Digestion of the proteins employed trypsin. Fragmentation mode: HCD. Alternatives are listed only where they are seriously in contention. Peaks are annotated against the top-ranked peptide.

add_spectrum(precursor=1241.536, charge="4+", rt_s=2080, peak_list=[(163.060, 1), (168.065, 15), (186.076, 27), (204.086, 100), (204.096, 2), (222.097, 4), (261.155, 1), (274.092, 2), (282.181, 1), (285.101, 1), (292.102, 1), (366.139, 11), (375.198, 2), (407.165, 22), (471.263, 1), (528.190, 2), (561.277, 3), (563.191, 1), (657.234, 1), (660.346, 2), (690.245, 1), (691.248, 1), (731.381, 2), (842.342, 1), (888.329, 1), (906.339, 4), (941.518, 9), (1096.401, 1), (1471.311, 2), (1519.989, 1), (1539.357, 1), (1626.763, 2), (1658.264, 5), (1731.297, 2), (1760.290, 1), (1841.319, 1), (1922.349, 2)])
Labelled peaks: no assignments
Peptide matches: unidentified
Measured neutral mass: 4962.115 Da